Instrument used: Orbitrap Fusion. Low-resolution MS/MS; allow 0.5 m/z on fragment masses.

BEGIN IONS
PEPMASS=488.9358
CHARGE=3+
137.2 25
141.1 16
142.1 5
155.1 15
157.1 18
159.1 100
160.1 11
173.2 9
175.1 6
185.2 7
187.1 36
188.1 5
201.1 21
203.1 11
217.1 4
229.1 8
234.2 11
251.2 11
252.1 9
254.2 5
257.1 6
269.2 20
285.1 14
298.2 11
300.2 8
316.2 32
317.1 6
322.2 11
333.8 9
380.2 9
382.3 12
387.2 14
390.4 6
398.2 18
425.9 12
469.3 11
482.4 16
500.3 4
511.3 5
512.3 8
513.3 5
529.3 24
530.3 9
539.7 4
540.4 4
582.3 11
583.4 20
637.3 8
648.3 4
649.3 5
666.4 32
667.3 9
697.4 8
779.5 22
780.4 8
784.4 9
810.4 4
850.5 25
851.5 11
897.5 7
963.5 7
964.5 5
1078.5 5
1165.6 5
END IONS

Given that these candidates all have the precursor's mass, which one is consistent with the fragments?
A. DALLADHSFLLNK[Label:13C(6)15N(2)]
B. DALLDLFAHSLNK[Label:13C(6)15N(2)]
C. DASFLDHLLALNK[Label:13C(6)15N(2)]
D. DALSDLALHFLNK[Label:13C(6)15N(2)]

D, i.e. DALSDLALHFLNK[Label:13C(6)15N(2)]. Looking at matched b and y ions, we get 8 for A, 8 for B, 5 for C and 19 for D.

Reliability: confident, 99%
Marked peaks: 155.1 [y1], 269.2 [y2], 382.3 [y3], 529.3 [y4], 666.4 [y5], 333.8 [y5^2], 779.5 [y6], 390.4 [y6^2], 850.5 [y7], 425.9 [y7^2], 963.5 [y8], 482.4 [y8^2], 322.2 [y8^3], 1078.5 [y9], 539.7 [y9^2], 1165.6 [y10], 583.4 [y10^2], 187.1 [b2], 300.2 [b3], 387.2 [b4], 137.2 [y1-H2O], 251.2 [y2-H2O], 511.3 [y4-H2O], 512.3 [y4-NH3], 648.3 [y5-H2O], 649.3 [y5-NH3], 159.1 [a2], 530.3 [y4+i], 667.3 [y5+i], 780.4 [y6+i], 851.5 [y7+i], 964.5 [y8+i]